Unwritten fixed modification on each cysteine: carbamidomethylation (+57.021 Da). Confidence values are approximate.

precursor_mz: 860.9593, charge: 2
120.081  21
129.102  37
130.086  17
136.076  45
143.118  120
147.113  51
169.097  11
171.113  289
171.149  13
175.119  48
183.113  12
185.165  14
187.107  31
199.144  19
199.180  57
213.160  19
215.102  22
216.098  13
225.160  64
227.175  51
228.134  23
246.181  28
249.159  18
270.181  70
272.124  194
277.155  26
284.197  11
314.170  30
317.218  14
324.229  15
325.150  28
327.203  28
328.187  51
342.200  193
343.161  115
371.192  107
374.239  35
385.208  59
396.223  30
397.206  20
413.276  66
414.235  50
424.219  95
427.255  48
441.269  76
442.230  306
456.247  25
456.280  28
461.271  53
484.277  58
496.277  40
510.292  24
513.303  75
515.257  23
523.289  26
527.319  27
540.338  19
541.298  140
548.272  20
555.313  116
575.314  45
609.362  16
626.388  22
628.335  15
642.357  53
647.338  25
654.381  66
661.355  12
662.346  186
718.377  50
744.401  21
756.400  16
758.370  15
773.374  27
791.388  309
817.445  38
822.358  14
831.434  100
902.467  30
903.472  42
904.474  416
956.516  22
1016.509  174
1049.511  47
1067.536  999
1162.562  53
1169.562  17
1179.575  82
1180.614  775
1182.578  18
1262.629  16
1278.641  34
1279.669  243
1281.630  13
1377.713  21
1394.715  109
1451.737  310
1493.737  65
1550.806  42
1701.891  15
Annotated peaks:
147.113  y_1 +K
246.181  y_2 +V
317.218  y_3 +A
374.239  y_4 +G
461.271  y_5 +S
575.314  y_6 +N
662.346  y_7 +S
791.388  y_8 +E
904.474  y_9 +I
1067.536  y_10 +Y
1180.614  y_11 +I
1394.715  y_13 +DV
1451.737  y_14 +G
1550.806  y_15 +V
171.113  b_2 +VA
270.181  b_3 +V
327.203  b_4 +G
442.230  b_5 +D
541.298  b_6 +V
654.381  b_7 +I
817.445  b_8 +Y
129.102  y_1-18
130.086  y_1-17
773.374  y_8-18
424.219  b_5-18
523.289  b_6-18
143.118  a_2
414.235  a_5
513.303  a_6
626.388  a_7
185.165  internal VI-28
187.107  internal DV-28
213.160  internal VI
215.102  internal DV
216.098  internal SGA
228.134  internal AVG
249.159  internal IY-28
272.124  internal VGD
277.155  internal IY
328.187  internal DVI
343.161  internal AVGD
371.192  internal VGDV
385.208  internal GDVI
136.076  Imm-Y
Plausible peptides:
1. VAVGDVIYIESNSGAVK 99%
Modified residues: none | Chemical formula: C76H125N19O26 | Monoisotopic mass: 1719.9043 Da | Error: -0.2 ppm

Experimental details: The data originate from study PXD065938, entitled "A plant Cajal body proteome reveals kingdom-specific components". The sample originates from Nicotiana benthamiana. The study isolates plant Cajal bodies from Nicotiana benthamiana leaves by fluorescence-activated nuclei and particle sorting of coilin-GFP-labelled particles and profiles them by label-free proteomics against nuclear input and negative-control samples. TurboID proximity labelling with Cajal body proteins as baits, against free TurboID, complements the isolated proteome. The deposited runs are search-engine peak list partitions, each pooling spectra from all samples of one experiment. Recorded for this sample: material: leaf nuclear fractions and isolated Cajal bodies; extract: fluorescence-activated sorted nuclei and particles, crosslink reversed; method: label-free, Orbitrap Exploris 480, top20 HCD; pooled peak list. Protease for the digest: trypsin. Fragment peaks have been charge-reduced to 1+ wherever their charge could be determined.